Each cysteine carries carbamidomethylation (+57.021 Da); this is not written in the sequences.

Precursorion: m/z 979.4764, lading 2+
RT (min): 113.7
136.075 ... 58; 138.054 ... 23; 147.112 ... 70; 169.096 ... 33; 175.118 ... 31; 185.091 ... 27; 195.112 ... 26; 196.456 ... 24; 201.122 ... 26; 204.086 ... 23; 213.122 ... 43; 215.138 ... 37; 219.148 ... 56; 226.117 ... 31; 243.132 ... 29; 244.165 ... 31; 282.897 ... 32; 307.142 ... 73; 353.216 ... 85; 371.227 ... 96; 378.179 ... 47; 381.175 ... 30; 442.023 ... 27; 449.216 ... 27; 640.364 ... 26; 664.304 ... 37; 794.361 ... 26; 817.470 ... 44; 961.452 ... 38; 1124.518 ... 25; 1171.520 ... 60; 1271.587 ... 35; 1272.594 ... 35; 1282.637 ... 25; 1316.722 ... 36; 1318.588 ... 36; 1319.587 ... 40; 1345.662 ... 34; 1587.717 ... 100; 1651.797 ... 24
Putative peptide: KLEPTAFSCFLNTAACK
Match probability: 99%
Other contenders: none
PTMs: only the fixed ones
Chemical formula: C86H136N22O26S2
Mass error: -2.8 ppm
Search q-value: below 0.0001
Taxon: Sparus aurata
Residues whose order the peaks leave open: K1-E3, P4-A6, S8-L11, N12-T13
Peaks accounted for: 147.112 y1, 307.142 y2, 378.179 y3, 449.216 y4, 664.304 y6, 1171.520 y10, 1318.588 y11, 1587.717 y14, 794.361 y14++, 371.227 b3, 640.364 b6, 1651.797 b15, 353.216 b3-H2O, 215.138 internal-LE-CO, 243.132 internal-LE, 1319.587 y11 isotope

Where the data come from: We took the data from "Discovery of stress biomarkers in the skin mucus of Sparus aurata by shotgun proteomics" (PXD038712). Organism(s): Sparus aurata. The sample: material: skin mucus; treatment: hypoxia. The digest was prepared with trypsin. MS instrument: Q Exactive.